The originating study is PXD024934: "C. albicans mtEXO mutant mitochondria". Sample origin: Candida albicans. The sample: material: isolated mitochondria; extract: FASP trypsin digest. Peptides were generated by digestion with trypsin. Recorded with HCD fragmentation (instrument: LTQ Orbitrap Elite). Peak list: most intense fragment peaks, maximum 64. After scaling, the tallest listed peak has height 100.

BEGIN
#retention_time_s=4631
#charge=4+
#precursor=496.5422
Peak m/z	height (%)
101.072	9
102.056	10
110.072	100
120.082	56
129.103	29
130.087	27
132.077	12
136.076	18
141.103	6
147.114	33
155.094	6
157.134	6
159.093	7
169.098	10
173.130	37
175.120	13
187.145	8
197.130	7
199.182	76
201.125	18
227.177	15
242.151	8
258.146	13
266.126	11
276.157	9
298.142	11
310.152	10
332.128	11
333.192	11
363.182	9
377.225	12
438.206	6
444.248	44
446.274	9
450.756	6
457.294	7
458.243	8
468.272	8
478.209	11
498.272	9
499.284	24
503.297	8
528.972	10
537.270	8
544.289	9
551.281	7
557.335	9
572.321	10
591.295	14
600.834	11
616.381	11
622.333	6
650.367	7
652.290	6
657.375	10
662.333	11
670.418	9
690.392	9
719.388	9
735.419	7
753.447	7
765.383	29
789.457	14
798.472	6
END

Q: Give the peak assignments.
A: 101.072: immonium Q, 102.056: immonium E, 110.072: immonium H, 129.103: y1-H2O, 130.087: y1-NH3, 147.114: y1, 199.182: a2, 227.177: b2, 258.146: y2-H2O, 276.157: y2, 298.142: internal PAE, 310.152: internal TAH, 444.248: y4, 468.272: y8^2+, 528.972: y14^3+, 557.335: y5, 657.375: b12^2+, 670.418: y6, 798.472: y7

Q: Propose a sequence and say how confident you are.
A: ILTAHQLALSHQLLPAEK (prob. 99%)

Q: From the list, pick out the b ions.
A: b2 and b12.

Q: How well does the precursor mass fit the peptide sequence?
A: Error +4.2 ppm vs. calculated m/z 496.5401.

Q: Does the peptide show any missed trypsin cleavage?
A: No.